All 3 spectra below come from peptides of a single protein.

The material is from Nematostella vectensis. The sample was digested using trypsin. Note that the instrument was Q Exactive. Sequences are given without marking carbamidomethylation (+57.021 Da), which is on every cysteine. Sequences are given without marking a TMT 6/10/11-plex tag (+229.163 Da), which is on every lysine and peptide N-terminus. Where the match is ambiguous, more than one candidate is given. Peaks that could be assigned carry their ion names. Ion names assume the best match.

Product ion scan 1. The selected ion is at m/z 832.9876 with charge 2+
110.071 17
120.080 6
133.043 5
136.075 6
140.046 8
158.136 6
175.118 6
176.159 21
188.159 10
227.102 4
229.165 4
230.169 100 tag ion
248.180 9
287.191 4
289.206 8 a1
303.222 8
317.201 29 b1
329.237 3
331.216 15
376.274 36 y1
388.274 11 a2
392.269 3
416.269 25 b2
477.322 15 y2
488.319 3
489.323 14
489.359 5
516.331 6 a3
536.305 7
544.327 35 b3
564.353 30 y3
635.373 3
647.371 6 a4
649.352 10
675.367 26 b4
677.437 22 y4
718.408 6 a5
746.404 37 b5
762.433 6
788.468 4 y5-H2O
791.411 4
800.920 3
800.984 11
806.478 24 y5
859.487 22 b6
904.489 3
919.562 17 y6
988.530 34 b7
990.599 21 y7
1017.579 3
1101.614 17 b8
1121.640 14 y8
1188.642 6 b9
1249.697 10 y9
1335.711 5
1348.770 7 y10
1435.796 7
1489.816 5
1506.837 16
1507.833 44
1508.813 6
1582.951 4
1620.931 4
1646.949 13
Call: SVQMAIEISTK, probability 99%

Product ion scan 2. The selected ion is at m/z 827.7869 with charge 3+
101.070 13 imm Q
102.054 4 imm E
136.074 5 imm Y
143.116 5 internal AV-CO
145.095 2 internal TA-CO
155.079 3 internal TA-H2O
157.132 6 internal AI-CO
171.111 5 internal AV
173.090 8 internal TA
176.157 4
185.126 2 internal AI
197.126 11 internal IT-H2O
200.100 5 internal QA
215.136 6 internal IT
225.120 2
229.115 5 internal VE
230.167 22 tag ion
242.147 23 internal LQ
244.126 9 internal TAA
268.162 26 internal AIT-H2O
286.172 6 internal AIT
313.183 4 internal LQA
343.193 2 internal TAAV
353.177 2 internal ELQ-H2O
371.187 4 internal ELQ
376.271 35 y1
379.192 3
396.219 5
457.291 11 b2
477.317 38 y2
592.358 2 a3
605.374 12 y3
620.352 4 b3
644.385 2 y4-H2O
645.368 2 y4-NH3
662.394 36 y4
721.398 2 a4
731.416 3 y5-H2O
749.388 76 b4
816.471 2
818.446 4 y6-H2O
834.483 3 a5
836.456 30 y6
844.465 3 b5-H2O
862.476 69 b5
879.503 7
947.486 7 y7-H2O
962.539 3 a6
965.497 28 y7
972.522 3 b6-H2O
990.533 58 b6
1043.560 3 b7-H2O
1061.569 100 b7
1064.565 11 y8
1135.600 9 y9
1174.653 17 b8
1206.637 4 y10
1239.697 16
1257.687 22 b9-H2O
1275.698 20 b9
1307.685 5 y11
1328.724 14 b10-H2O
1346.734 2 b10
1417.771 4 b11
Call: NLYELQAITAAVESSGQTK, probability 99%

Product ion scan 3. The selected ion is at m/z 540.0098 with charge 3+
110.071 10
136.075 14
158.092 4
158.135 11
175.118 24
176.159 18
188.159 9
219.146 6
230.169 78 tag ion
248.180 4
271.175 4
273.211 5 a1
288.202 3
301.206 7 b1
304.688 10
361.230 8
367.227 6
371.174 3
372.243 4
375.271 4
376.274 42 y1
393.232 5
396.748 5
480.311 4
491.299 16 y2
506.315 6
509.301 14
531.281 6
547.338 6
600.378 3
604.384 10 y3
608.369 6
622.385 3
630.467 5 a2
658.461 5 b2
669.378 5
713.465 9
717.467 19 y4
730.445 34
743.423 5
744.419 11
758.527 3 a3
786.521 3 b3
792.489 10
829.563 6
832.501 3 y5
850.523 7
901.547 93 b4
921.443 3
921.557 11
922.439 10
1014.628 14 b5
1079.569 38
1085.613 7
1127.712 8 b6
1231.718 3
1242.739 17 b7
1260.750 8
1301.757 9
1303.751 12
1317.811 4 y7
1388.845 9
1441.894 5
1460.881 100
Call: AKQDLIDK, probability 99%

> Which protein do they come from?
Major vault protein (NEMVEDRAFT_v1g238247, A7RH80).

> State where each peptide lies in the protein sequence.
AKQDLIDK (190-197), SVQMAIEISTK (725-735), NLYELQAITAAVESSGQTK (773-791).

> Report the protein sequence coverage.
They cover 38 of 979 residues (4%).